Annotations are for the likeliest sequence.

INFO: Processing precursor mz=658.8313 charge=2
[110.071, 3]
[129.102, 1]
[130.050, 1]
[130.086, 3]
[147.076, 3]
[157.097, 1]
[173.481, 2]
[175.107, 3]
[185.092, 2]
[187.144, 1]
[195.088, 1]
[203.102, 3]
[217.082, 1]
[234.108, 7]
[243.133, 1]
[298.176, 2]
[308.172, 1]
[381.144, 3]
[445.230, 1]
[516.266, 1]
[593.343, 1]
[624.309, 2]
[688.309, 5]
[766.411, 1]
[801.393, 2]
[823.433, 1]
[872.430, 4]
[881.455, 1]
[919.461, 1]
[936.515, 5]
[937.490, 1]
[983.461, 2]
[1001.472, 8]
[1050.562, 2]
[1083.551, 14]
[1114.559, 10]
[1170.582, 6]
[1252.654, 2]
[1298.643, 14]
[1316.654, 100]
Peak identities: y1+ at 147.076; y2+ at 234.108; y3+ at 381.144; y6+ at 688.309; y7+ at 801.393; y8+ at 872.430; y9+ at 1001.472; y10+ at 1114.559; b2+ at 203.102; b4+ at 445.230; b5+ at 516.266; b7+ at 766.411; b8+ at 823.433; b9+ at 936.515; b10+ at 1083.551; b11+ at 1170.582; y1-NH3+ at 130.050; y2-NH3+ at 217.082; y6-CH4SO+ at 624.309; y9-H2O+ at 983.461; y10-CH4SO+ at 1050.562; b2-H2O+ at 185.092; b3-H2O+ at 298.176; a2+ at 175.107; p+ at 1316.654; internal IHG at 308.172; Imm-H at 110.071
Top candidate: TTIEAIHGLM[Oxidation]SQ (0.99)
Intensity explained: 86%; Protein match: COP9 signalosome complex subunit 5 (COPS5, Q92905); Stretches of unproven order: none

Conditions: The sample was sourced from Homo sapiens. Recorded for this sample: run type: fraction series; strain: SK-N-MC expressing HLA-A*02:01; material: cells; health: Ewing sarcoma; treatment: untreated; extract: HLA class I peptides (bb7.2 immunoprecipitation); fraction: 2. The peptides were not produced by a protease digestion step. Measured on Orbitrap Fusion.